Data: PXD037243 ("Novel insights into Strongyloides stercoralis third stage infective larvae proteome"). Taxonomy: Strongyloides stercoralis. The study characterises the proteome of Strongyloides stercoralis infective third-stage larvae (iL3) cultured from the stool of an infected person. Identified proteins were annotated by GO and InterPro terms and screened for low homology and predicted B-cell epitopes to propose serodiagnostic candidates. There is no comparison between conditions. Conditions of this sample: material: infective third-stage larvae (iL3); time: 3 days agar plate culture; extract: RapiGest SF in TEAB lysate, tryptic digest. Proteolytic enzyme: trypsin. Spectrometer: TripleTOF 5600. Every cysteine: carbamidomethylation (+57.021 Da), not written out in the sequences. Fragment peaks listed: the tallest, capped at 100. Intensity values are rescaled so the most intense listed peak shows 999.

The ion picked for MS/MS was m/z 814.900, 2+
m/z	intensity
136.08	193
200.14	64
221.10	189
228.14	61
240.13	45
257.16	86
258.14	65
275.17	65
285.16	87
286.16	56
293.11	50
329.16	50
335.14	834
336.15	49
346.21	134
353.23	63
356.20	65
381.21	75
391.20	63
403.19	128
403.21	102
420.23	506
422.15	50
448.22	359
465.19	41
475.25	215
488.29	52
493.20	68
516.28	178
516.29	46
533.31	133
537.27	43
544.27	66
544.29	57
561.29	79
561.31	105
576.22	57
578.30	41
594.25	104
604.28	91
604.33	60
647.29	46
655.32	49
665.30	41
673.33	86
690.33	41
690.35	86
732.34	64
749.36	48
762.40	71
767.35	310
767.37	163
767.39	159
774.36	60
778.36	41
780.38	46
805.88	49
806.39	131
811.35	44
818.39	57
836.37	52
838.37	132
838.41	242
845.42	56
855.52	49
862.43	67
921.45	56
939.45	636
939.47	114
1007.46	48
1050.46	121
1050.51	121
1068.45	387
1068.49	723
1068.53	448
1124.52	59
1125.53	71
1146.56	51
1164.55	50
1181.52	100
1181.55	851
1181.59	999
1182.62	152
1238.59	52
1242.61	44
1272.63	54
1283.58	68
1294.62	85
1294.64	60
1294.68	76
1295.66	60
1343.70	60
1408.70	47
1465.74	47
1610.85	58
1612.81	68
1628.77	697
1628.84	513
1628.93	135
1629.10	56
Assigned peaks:
* 136.08 = immonium Y
* 221.10 = b2
* 257.16 = y2-H2O
* 275.17 = y2
* 285.16 = internal-GNI
* 293.11 = internal-YE
* 335.14 = b3
* 336.15 = internal-TAY
* 346.21 = y3
* 420.23 = a4
* 422.15 = internal-YEE
* 448.22 = b4
* 475.25 = y4
* 493.20 = internal-AYEE
* 533.31 = a5
* 544.27 = b5-NH3
* 561.31 = b5
* 673.33 = b6-NH3
* 690.35 = b6
* 749.36 = y6-H2O
* 767.35 = y6
* 774.36 = b7-NH3
* 805.88 = precursor-H2O++
* 806.39 = precursor-NH3++
* 838.41 = y7
* 845.42 = b8-NH3
* 862.43 = b8
* 921.45 = y8-H2O
* 939.45 = y8
* 1050.46 = y9-H2O
* 1068.49 = y9
* 1164.55 = y10-NH3
* 1181.55 = y10
* 1283.58 = b11
* 1294.64 = y11
* 1408.70 = y12
* 1465.74 = y13
* 1628.77 = precursor
Candidates, best first:
  YGNILETAYEEAQK [very high]
Modified residues: none
Theoretical neutral mass: 1627.7730 Da
Cleavages seen: 11 of 13
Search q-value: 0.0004
From protein: 2-oxoglutarate dehydrogenase, mitochondrial (A0A0K0E926)
Protein positions: 560-573
Organism: Strongyloides stercoralis
Measured neutral mass: 1627.785 Da